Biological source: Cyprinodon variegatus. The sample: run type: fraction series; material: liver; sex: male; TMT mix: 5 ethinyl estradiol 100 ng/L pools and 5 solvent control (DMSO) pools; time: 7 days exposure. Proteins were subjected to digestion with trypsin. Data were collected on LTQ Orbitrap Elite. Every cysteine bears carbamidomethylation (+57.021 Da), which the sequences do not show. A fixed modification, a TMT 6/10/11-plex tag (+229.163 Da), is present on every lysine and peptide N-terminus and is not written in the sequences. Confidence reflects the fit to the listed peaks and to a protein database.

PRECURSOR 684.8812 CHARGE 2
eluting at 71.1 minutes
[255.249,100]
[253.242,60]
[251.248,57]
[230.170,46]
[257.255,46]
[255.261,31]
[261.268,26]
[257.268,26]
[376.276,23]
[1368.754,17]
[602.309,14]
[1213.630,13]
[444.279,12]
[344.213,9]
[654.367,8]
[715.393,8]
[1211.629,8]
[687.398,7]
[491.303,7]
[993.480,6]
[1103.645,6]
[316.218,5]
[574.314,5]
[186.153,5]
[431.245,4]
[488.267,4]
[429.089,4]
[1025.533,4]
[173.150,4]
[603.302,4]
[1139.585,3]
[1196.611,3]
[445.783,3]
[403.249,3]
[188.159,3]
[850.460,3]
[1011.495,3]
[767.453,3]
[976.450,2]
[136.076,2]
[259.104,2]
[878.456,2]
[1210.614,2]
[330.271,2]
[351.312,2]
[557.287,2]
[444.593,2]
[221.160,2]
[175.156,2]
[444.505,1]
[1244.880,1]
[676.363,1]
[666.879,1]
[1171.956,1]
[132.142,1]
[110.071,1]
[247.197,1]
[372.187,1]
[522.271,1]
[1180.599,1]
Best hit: NSGNLYDK
Estimated confidence: 0.99
Elemental formula: C54[13C]8H99N13[15N]2O19; Calculated mass: 1367.7451 Da; Precursor mass error: +2.0 ppm; Share of listed intensity explained: 29%; Source protein: Dolichyl-diphosphooligosaccharide--protein glycosyltransferase subunit STT3B (A0A3Q2G7D5); Position in protein: 489-496; Observed mass: 1367.748 Da
Peak assignments: imm Y 136.08, intact tag 230.17, a1 316.22, b1 344.21, y1 376.28, a2 403.25, b2 431.25, b3 488.27, y2 491.30, a4 574.31, b4 602.31, y3 654.37, precursor-NH3++ 676.36, a5 687.40, b5 715.39, y4 767.45, a6 850.46, b6 878.46, b7-NH3 976.45, b7 993.48, precursor 1368.75